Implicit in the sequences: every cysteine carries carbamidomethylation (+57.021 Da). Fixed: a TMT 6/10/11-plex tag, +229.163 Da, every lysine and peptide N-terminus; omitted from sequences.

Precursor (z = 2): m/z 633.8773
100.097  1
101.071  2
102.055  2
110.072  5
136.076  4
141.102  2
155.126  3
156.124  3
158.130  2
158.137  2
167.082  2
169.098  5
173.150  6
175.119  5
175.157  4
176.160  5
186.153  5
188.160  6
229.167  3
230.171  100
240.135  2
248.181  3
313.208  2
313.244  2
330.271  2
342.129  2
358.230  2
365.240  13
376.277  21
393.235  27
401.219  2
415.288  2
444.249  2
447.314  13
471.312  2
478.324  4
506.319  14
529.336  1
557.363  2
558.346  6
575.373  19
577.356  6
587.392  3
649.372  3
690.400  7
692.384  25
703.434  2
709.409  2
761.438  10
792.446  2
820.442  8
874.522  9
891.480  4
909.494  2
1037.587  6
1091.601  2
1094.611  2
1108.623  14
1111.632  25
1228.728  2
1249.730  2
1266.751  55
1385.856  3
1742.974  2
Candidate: YLADQAK
How sure: 99%
Competing matches: none close
PTMs: only the fixed ones | Calculated mass: 1265.7385 Da | Mass error: +1.2 ppm | Explained intensity: 69% | Measured neutral mass: 1265.740 Da | Order not shown by the fragments: none
Peak annotations:
230.171  intact tag
1266.751  parent
393.235  b1
692.384  b4
376.277  y1
575.373  y3
506.319  b2
447.314  y2
365.240  a1
761.438  y5
874.522  y6
820.442  b5
690.400  y4
558.346  y3-NH3
577.356  b3
478.324  a2
136.076  imm(Y)
891.480  b6
792.446  a5
101.071  imm(Q)
557.363  y3-H2O

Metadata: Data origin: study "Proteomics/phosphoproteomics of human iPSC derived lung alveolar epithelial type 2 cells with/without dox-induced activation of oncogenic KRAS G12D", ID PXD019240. The material is from Homo sapiens. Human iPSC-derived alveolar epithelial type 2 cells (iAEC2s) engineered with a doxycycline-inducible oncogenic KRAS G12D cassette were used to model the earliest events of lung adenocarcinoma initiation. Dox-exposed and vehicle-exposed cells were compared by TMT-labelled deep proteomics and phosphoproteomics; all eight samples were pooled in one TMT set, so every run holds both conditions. Recorded for this sample: strain: iPSC line with NKX2-1 GFP and SFTPC tdTomato reporters; material: iPSC-derived alveolar epithelial type 2 cells; genotype: doxycycline-inducible KRAS G12D in AAVS1; extract: whole proteome; tmt mix: doxycycline vs vehicle. Enzyme used for proteolysis: trypsin. The peptides were measured on Q Exactive HF-X. Note that fragments of known charge are reported as if singly charged.